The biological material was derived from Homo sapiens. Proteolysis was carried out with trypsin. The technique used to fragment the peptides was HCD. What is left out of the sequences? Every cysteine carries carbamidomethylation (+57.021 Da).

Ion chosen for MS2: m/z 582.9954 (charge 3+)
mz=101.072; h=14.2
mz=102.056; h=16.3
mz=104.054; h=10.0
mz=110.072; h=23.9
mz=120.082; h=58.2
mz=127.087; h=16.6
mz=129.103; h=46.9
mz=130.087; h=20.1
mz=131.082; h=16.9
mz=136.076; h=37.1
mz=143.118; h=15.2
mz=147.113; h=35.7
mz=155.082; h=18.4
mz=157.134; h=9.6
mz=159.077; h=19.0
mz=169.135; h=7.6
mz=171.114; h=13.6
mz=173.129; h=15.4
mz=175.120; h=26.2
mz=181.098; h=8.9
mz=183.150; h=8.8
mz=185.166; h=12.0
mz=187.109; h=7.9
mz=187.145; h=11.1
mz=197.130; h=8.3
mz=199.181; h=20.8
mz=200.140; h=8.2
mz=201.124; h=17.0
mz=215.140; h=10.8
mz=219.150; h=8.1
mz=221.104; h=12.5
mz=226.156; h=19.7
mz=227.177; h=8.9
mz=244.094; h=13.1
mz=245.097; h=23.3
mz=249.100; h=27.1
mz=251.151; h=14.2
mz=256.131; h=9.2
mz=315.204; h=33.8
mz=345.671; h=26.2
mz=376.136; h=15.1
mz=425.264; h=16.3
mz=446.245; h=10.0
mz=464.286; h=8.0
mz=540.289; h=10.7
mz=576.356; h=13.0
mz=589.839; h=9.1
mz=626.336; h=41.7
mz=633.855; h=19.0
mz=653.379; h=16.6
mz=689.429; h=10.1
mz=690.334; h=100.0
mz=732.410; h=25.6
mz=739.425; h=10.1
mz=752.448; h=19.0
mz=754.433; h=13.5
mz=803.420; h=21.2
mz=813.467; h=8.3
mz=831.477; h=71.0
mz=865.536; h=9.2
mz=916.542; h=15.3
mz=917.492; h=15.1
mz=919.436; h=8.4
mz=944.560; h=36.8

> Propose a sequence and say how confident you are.
GPTPKPPGVILPM[+15.9949]MPAK, 0.95

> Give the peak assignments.
104.054 (Imm-M) | 127.087 (a2) | 129.103 (y1-H2O) | 130.087 (y1-NH3) | 147.113 (y1) | 155.082 (b2) | 200.140 (y2-H2O) | 201.124 (y2-NH3) | 256.131 (b3) | 315.204 (y3) | 345.671 (y6^2+) | 376.136 (int PM[+15.9949]M) | 446.245 (y4) | 464.286 (int PPGVI) | 576.356 (int PKPPGV) | 626.336 (y6-CH4SO) | 633.855 (y12^2+) | 690.334 (y6) | 732.410 (b8) | 739.425 (y7-CH4SO) | 803.420 (y7) | 813.467 (b9-H2O) | 831.477 (b9) | 944.560 (b10)

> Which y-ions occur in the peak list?
y1, y3, y4, y6, y7 and y12.